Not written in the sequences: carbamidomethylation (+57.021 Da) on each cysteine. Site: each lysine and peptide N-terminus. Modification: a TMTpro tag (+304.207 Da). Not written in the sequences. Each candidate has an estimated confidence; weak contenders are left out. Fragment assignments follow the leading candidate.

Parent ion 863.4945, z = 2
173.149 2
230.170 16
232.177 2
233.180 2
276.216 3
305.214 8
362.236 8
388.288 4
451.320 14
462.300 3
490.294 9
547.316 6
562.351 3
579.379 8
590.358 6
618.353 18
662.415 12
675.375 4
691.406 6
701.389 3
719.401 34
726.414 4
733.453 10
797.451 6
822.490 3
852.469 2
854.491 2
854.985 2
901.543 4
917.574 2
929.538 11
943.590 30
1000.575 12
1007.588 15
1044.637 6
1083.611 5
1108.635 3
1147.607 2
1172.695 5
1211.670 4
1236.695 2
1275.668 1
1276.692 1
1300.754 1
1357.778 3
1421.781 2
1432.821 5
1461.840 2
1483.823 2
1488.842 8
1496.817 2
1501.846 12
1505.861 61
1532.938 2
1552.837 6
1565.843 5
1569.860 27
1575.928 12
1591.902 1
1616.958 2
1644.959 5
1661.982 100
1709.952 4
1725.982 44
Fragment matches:
- y1, 451.32
- y2, 579.38
- y3, 726.41
- y4, 797.45
- y6, 1007.59
- y7, 1108.64
- y9, 1236.70
- b1, 362.24
- b2, 490.29
- b3, 547.32
- b4, 618.35
- b5, 719.40
- b7, 929.54
- b8, 1000.58
- b9, 1147.61
- b10, 1275.67
- y2-NH3, 562.35
- y3-CH4SO, 662.42
- y4-CH4SO, 733.45
- y6-CH4SO, 943.59
- y7-CH4SO, 1044.64
- y9-CH4SO, 1172.70
- y10-CH4SO, 1300.75
- b5-H2O, 701.39
- b9-CH4SO, 1083.61
- b10-CH4SO, 1211.67
- a2, 462.30
- a4, 590.36
- a5, 691.41
- a7, 901.54
- prec-H2O++, 854.49
- prec-NH3++, 854.99
- prec, 1725.98
- intact tag, 305.21
Best match: GQGATPLAM(+15.99)QK
Confidence in the match: near certain, 99%
Modified residues: oxidation on M9 | Chemical formula: C62[13C]14H130N16[15N]4O22S | Error: +0.2 ppm | Bonds covered: 9 of 10 | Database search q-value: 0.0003 | Source protein: Vinculin (VCL, A0A9F2N7E9) | Residues: 342-352 | Species: Python bivittatus | Neutral mass: 1724.974 Da | Order not shown by the fragments: P6-L7

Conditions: The sample analysed here came from Python bivittatus. Recorded for this sample: material: heart ventricle tissue; mixed: pooled feeding timepoints (TMT multiplex). Protease for the digest: trypsin. Tandem mass spectra were obtained on Q Exactive HF-X. Fragment m/z values are singly charged equivalents where a charge could be assigned, and as recorded otherwise.